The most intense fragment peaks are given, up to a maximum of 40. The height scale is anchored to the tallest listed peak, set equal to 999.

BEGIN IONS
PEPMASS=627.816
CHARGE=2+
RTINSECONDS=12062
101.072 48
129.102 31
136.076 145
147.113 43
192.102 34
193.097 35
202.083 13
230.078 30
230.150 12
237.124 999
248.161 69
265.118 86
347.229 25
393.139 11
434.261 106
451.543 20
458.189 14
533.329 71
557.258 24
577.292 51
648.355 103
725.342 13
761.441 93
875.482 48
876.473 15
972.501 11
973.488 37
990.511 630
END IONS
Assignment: TYN[Deamidated]NLDVSVTK
Match probability: 70%
Other candidates: TYNN[Deamidated]LDVSVTK [25%]
The fragments leave the site open.
Fragment annotation, taking the likeliest candidate:
237.124	a2
990.511	y9
136.076	immonium Y
434.261	y4
648.355	y6
761.441	y7
265.118	b2
533.329	y5
248.161	y2
577.292	y10++
875.482	y8
147.113	y1
973.488	y9-NH3
129.102	y1-H2O
230.078	int N[Deamidated]N
347.229	y3
458.189	int N[Deamidated]NLD
202.083	int N[Deamidated]N-CO
230.150	y2-H2O
393.139	int YN[Deamidated]N
972.501	y9-H2O

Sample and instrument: The sample originates from Homo sapiens. Conditions of this sample: extract: multidrug inhibitor bead kinase enrichment; method: 2 m monolithic silica-C18 column, Q Exactive. The enzyme used for digestion was trypsin. Fragmentation by HCD.